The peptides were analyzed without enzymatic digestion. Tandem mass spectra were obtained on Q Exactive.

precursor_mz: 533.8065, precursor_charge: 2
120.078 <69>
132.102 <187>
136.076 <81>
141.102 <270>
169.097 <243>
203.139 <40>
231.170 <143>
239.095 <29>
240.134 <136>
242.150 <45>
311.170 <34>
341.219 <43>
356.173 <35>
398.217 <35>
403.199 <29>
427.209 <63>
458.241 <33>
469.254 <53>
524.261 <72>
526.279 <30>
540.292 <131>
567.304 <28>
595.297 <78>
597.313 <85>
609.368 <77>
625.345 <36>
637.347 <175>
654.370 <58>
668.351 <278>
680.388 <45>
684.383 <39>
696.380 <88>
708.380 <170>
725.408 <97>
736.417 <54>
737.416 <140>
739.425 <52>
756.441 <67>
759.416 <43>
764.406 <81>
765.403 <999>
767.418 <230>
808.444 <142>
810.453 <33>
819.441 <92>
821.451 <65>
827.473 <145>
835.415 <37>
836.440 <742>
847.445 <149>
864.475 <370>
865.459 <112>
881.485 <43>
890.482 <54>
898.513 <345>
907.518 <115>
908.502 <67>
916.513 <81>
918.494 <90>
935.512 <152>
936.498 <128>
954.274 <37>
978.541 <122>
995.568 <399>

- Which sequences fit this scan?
  * APAAFHLQVL	99%

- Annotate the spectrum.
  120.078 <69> [imm F]
132.102 <187> [y1]
136.076 <81> [?]
141.102 <270> [a2]
169.097 <243> [b2]
203.139 <40> [?]
231.170 <143> [y2]
239.095 <29> [?]
240.134 <136> [b3]
242.150 <45> [int LQ]
311.170 <34> [b4]
341.219 <43> [y3-H2O]
356.173 <35> [int AFH]
398.217 <35> [int FHL]
403.199 <29> [?]
427.209 <63> [int AAFH]
458.241 <33> [b5]
469.254 <53> [int AFHL]
524.261 <72> [int PAAFH]
526.279 <30> [int FHLQ]
540.292 <131> [?]
567.304 <28> [a6]
595.297 <78> [b6]
597.313 <85> [?]
609.368 <77> [y5]
625.345 <36> [?]
637.347 <175> [int PAAFHL]
654.370 <58> [?]
668.351 <278> [?]
680.388 <45> [a7]
684.383 <39> [?]
696.380 <88> [?]
708.380 <170> [b7]
725.408 <97> [?]
736.417 <54> [?]
737.416 <140> [?]
739.425 <52> [?]
756.441 <67> [y6]
759.416 <43> [?]
764.406 <81> [?]
765.403 <999> [?]
767.418 <230> [?]
808.444 <142> [a8]
810.453 <33> [y7-NH3]
819.441 <92> [?]
821.451 <65> [?]
827.473 <145> [y7]
835.415 <37> [?]
836.440 <742> [b8]
847.445 <149> [?]
864.475 <370> [?]
865.459 <112> [?]
881.485 <43> [y8-NH3]
890.482 <54> [?]
898.513 <345> [y8]
907.518 <115> [a9]
908.502 <67> [?]
916.513 <81> [?]
918.494 <90> [?]
935.512 <152> [b9]
936.498 <128> [?]
954.274 <37> [?]
978.541 <122> [y9-NH3]
995.568 <399> [y9]

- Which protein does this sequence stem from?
  Synaptojanin-2 (SYNJ2, O15056), residues 1340 to 1349.

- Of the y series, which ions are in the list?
  y1, y2, y5, y6, y7, y8 and y9.

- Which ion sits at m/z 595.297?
  The ion at m/z 595.297 is b6, corresponding to the first 6 residues (APAAFH), charge 1+.